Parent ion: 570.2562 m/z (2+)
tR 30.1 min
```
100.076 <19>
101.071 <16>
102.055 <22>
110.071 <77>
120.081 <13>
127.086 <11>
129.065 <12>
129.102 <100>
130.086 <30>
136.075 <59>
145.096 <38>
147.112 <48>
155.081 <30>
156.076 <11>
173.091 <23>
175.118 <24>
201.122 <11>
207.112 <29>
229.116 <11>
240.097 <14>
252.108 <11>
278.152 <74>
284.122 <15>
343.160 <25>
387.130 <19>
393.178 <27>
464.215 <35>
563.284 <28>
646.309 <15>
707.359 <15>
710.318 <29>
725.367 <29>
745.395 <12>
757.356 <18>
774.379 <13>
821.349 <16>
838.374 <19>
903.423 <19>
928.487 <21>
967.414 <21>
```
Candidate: ATEQM(ox)VADMK, very strong
Chemical formula: C45H78N12O18S2
Precursor mass error: -1.8 ppm
Share of listed intensity explained: 57%
Bonds covered: 8 of 9
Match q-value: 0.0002
Precursor neutral mass: 1138.498 Da
Fragment assignments:
101.071: immonium Q
102.055: immonium E
129.102: y1-18
130.086: y1-17
145.096: a2
147.112: y1
155.081: b2-18
173.091: b2
278.152: y2
284.122: b3-18
393.178: y3
464.215: y4
563.284: y5
710.318: y6
774.379: y7-64
821.349: y7-17
838.374: y7
903.423: y8-64
967.414: y8

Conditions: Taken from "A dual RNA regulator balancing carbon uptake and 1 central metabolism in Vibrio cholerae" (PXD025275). The sample material stems from Vibrio cholerae O1 biovar El Tor str. N16961. Experimental condition: material: cell lysate immunoprecipitate; genotype: wild type with SPA-tagged vcdP over-expression plasmid; treatment: anti-FLAG pull-down; medium: LB; time: mid-log phase. The sample was digested using trypsin. The instrument was Q Exactive Plus, and the fragmentation method was HCD.